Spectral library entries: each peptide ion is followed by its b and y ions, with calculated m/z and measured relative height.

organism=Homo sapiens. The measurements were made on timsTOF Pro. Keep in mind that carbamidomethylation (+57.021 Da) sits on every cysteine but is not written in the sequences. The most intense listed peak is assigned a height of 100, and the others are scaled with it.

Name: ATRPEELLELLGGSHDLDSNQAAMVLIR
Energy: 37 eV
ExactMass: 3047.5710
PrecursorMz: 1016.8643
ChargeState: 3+
productMz: [288.203,329.193,401.287,631.396,633.359,684.331,702.433,802.426,863.931,892.441,916.481,973.995,1017.511,1039.542,1074.532,1102.604,1138.561,1217.631]
relInt: [19,33,18,8,20,15,13,12,18,18,19,14,100,8,14,15,13,16]
label: ["y2","b3","y3","y5","b11^2","b6","y6","b15^2","y16^2","y17^2","b17^2","b18^2","b19^2","b9","b20^2","y10","b21^2","y11"]

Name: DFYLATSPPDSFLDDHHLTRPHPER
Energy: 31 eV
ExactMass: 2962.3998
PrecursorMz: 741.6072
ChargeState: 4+
productMz: [426.166,539.250,610.287,640.342,697.855,755.369,791.427,885.445,895.420,986.475,1035.001,1083.527]
relInt: [76,35,56,44,53,66,67,55,93,100,51,68]
label: ["b3","b4","b5","y10^2","y11^2","y12^2","y6","y14^2","b8","y16^2","y17^2","y18^2"]

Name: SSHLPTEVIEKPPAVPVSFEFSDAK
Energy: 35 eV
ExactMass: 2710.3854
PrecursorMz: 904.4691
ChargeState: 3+
productMz: [312.130,425.214,426.217,659.854,743.899,745.880,752.357,793.433,809.927,843.388,851.426,935.009,964.510,1029.489,1093.552,1126.542,1221.647,1225.610]
relInt: [48,44,43,51,58,100,33,40,5,18,24,24,29,30,52,59,69,44]
label: ["b3","b4","b8^2","b12^2","b14^2","y14^2","b7","b15^2","y15^2","y7","b8","b18^2","b9","y9","b10","y10","b11","y11"]

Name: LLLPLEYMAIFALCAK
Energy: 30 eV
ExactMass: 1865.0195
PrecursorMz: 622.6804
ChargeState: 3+
productMz: [340.259,355.189,378.181,491.265,550.396,562.302,679.439,709.370,763.891,820.433,822.454,842.502,893.491,973.543,1044.580]
relInt: [46,100,48,50,38,62,41,5,49,62,33,21,31,22,25]
label: ["b3","y6^2","y3","y4","b5","y5","b6","y6","y13^2","y14^2","y7","b7","y8","b8","b9"]

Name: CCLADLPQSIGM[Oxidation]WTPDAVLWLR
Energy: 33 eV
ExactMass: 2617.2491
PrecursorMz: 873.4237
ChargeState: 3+
productMz: [288.203,474.282,587.366,686.435,733.301,757.472,872.499,1057.541,1149.601,1158.528]
relInt: [84,100,48,53,54,52,96,95,52,45]
label: ["y2","y3","y4","y5","b6","y6","y7","y18^2","y20^2","b10"]

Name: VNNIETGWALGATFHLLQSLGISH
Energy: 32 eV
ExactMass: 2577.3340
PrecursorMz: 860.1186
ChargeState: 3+
productMz: [328.162,441.246,570.288,613.330,741.389,797.441,832.960,854.473,914.437,967.557,983.513,1005.034,1069.555,1155.579,1183.119]
relInt: [94,58,36,43,26,65,100,40,68,79,45,54,23,42,50]
label: ["b3","b4","b5","y6","y7","y15^2","y16^2","y8","b8","y9","b18^2","y19^2","y20^2","b11","y22^2"]

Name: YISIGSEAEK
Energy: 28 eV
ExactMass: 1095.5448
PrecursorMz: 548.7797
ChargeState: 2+
productMz: [276.155,277.155,476.235,563.267,620.289,733.373,820.405,821.404,933.489]
relInt: [63,72,57,53,45,69,88,100,21]
label: ["y2","b2","y4","y5","y6","y7","y8","b8","y9"]

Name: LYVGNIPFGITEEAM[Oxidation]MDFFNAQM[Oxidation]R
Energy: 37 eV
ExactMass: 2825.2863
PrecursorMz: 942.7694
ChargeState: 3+
productMz: [376.223,521.250,547.287,635.293,660.372,782.361,904.493,929.430,961.514,1044.457,1083.968]
relInt: [71,36,50,40,47,49,38,31,82,20,100]
label: ["b3","y4","b5","y5","b6","y6","b8","y7","b9","y8","y18^2"]

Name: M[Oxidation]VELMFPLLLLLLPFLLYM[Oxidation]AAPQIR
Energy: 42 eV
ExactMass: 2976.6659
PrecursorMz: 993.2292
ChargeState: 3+
productMz: [376.154,489.238,513.314,584.352,620.278,655.389,718.392,767.347,802.424,864.399,965.487,977.483,1078.571,1090.568,1191.655,1203.652,1338.724,1435.777,1542.904,1548.861]
relInt: [60,65,87,61,36,53,100,38,32,40,56,64,46,24,38,14,46,26,25,46]
label: ["b3","b4","y4","y5","b5","y6","y12^2","b6","y7","b7","y8","b8","y9","b9","y10","b10","y11","y12","b13","y13"]

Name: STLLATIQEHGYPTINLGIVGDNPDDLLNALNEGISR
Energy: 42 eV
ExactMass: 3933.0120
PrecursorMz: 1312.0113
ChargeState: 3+
productMz: [262.151,375.235,432.257,486.292,561.299,587.340,675.342,700.424,763.894,788.426,813.430,828.483,859.463,906.940,955.505,973.506,1012.047,1013.016,1041.527,1061.581,1086.590,1094.584,1147.605,1155.090,1204.626,1310.666,1310.682,1314.669,1314.701]
relInt: [60,63,56,48,100,52,84,37,53,70,77,28,37,55,44,31,50,53,74,38,50,26,51,34,31,53,65,36,72]
label: ["y2","y3","y4","b5","y5","b6","y6","b7","y14^2","y7","b15^2","b8","y8","y17^2","b18^2","y9","b19^2","y19^2","y20^2","b20^2","y10","b10","b22^2","y22^2","b23^2","b25^2","y25^2","b12","y12"]

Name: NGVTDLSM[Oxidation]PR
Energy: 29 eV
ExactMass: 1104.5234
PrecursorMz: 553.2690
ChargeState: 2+
productMz: [487.215,506.239,619.323,734.350,834.366,835.398,991.488]
relInt: [92,100,54,38,91,42,48]
label: ["b5","y4","y5","y6","b8","y7","y9"]

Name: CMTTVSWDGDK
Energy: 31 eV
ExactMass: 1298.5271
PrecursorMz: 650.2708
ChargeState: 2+
productMz: [262.140,292.078,319.161,393.126,434.188,494.174,593.242,620.267,680.274,707.299,806.368,866.354,907.416,1008.463,1139.504]
relInt: [41,48,57,99,100,36,65,54,58,51,62,40,87,46,48]
label: ["y2","b2","y3","b3","y4","b4","b5","y5","b6","y6","y7","b7","y8","y9","y10"]

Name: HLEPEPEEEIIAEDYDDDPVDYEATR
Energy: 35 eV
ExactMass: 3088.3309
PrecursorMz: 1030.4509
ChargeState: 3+
productMz: [347.204,380.193,475.733,476.246,477.246,481.217,533.246,545.738,590.759,602.280,606.288,639.310,658.822,694.341,754.337,758.862,816.375,832.384,851.839,853.405,887.358,897.907,943.900,950.458,955.421,961.426,1065.485,1070.448,1090.469,1180.512,1203.553,1242.532,1295.539,1307.553,1316.637,1458.602,1516.717,1702.672]
relInt: [43,21,60,55,50,41,35,100,26,52,20,40,53,40,40,83,35,11,43,25,44,27,55,59,34,21,35,36,29,44,19,25,27,50,39,14,4,15]
label: ["y3","b3","y8^2","y4","b4","b8^2","y9^2","b9^2","y10^2","b10^2","b5","y5","b11^2","b12^2","y6","b13^2","b14^2","b7","y14^2","y7","y15^2","b15^2","y16^2","y8","b16^2","b8","y9","b18^2","b9","y10","b10","y21^2","y11","b22^2","b11","y12","b13","y14"]

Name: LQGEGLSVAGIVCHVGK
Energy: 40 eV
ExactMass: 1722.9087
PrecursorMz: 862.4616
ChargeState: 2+
productMz: [242.150,299.171,303.203,428.214,440.262,485.235,598.320,600.292,685.352,699.361,784.420,812.445,855.457,869.466,912.479,940.503,1025.563,1039.572,1124.631,1126.604,1239.688,1296.709,1482.773,1520.789]
relInt: [39,15,15,38,54,17,70,81,49,100,25,27,72,56,23,71,10,21,23,31,28,16,9,2]
label: ["b2","b3","y3","b4","y4","b5","b6","y5","b7","y6","b8","y7","b9","y8","b10","y9","b11","y10","b12","y11","y12","y13","y15","b15"]